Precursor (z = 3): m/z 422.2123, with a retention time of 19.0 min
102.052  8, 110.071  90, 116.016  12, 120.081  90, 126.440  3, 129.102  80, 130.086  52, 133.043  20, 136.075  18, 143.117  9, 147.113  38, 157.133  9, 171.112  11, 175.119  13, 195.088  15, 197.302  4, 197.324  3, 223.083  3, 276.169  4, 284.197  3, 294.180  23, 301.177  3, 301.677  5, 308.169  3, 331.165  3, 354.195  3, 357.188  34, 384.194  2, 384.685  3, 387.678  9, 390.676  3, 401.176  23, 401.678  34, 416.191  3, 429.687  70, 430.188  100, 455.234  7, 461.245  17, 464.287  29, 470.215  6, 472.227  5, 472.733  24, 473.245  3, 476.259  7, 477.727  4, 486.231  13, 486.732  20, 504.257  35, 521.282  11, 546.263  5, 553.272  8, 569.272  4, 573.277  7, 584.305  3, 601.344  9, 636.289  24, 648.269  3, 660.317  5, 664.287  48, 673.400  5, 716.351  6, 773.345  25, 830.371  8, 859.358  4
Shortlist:
- RAEFC(+57.02)HGLFK: 0.99
PTMs: carbamidomethylation on C5
Elemental formula: C57H85N17O14S
Mass error: -2.5 ppm
Bonds covered: 7 of 9
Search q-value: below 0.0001
Organism: Sordaria macrospora
Order not shown by the fragments: R1-E3
Marked peaks: 110.071 = immonium H; 120.081 = immonium F; 129.102 = y1-H2O; 130.086 = y1-NH3; 133.043 = immonium C(cam); 143.117 = internal-GL-CO; 147.113 = y1; 171.112 = internal-GL; 195.088 = internal-HG; 276.169 = y2-H2O; 294.180 = y2; 301.177 = y5++; 308.169 = internal-HGL; 357.188 = b3; 401.176 = b6++; 429.687 = b7++; 464.287 = y4; 476.259 = a4; 486.231 = b8++; 504.257 = b4; 601.344 = y5; 636.289 = a5; 664.287 = b5

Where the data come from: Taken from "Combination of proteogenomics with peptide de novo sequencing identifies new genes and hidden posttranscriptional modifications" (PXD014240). Sample source (organism): Sordaria macrospora. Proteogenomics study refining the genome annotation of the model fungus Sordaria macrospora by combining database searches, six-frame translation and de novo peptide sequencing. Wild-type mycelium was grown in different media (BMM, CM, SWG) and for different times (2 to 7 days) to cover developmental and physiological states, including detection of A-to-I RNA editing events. Experimental condition: strain: R19027 (wild type); genotype: wild type; genome: PRJNA391581; material: mycelium; time: 7 days; medium: BMM liquid medium; method: trypsin digestion, pH 8. Peptides were produced with trypsin as the protease.